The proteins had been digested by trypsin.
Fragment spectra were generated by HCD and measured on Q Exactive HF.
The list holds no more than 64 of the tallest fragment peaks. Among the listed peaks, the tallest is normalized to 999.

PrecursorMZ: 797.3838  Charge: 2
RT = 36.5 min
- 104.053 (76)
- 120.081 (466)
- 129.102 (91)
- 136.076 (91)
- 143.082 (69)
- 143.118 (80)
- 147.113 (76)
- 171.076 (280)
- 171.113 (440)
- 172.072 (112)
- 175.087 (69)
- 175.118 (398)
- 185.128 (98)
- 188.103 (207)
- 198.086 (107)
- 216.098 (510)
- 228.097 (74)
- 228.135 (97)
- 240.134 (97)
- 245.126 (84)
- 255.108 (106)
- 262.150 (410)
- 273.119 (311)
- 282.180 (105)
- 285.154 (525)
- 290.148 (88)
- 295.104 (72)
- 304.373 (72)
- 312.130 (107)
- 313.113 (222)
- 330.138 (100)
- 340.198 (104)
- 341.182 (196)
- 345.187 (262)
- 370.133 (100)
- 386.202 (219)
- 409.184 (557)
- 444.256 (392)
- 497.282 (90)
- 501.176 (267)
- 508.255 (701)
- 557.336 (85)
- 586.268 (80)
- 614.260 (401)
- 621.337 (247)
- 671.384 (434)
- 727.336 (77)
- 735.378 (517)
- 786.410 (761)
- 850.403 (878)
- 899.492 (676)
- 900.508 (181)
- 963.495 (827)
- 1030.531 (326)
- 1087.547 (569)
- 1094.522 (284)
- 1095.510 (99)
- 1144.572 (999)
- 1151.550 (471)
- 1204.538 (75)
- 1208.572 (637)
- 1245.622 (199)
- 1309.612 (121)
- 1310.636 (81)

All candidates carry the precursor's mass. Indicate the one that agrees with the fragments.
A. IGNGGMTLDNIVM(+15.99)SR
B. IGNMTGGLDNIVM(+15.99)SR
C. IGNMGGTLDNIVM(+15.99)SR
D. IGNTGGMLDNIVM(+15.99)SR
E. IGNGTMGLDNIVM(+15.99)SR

The answer is IGNTGGMLDNIVM(+15.99)SR, option D.

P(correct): 0.90
Peak annotations: 175.118 = y1 | 262.150 = y2 | 409.184 = y3 | 508.255 = y4 | 621.337 = y5 | 735.378 = y6 | 850.403 = y7 | 963.495 = y8 | 1094.522 = y9 | 1151.550 = y10 | 1208.572 = y11 | 1309.612 = y12 | 171.113 = b2 | 285.154 = b3 | 386.202 = b4 | 245.126 = y2-NH3 | 345.187 = y3-CH4SO | 444.256 = y4-CH4SO | 557.336 = y5-CH4SO | 671.384 = y6-CH4SO | 786.410 = y7-CH4SO | 899.492 = y8-CH4SO | 1030.531 = y9-CH4SO | 1087.547 = y10-CH4SO | 1144.572 = y11-CH4SO | 1245.622 = y12-CH4SO | 614.260 = b7-NH3 | 727.336 = b8-NH3 | 143.118 = a2 | 172.072 = internal-GN | 188.103 = internal-NT-CO | 198.086 = internal-NT-H2O | 216.098 = internal-NT | 228.135 = internal-NI | 255.108 = internal-GNT-H2O | 273.119 = internal-GNT | 330.138 = internal-GNTG | 104.053 = immonium M